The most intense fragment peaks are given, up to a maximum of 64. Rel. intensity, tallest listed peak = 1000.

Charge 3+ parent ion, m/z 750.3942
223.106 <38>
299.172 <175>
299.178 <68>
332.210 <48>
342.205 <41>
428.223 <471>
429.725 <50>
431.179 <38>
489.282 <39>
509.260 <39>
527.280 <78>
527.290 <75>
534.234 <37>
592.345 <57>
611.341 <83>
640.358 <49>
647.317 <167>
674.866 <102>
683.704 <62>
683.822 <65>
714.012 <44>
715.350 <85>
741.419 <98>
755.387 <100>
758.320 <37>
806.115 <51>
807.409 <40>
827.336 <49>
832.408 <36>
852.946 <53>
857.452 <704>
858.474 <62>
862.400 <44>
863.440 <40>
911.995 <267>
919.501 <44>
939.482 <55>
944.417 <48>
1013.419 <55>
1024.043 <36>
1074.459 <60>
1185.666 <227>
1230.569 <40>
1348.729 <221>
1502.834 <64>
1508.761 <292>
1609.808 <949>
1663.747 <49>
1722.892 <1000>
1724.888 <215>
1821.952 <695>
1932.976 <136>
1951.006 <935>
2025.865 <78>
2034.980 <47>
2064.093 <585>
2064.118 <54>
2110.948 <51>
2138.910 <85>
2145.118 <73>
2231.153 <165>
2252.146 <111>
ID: NALEVLTC[Carbamidomethyl]YPGLHAVWLHR
Assignment confidence: firm
Chemical formula: C103H157N29O26S
Monoisotopic mass: 2248.1575 Da
Mass error: +1.4 ppm
Share of listed intensity explained: 58%
Backbone bonds with an ion: 9 of 18
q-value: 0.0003
Measured neutral mass: 2248.161 Da
Order not shown by the fragments: N1-A2, P10-V15, W16-R19
Matched peaks:
299.172 → b3+
342.205 → int(LEV)
527.280 → b5+
611.341 → y4+
640.358 → b6+
674.866 → y11++
741.419 → b7+
852.946 → y14-H2O++
1024.043 → y17-NH3++
1185.666 → y10+
1348.729 → y11+
1508.761 → y12+
1609.808 → y13+
1722.892 → y14+
1821.952 → y15+
1932.976 → y16-H2O+
1951.006 → y16+
2064.093 → y17+

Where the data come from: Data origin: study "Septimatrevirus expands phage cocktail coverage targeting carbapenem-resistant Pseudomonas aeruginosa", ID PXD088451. Protease used: trypsin. Analysis was carried out on timsTOF HT.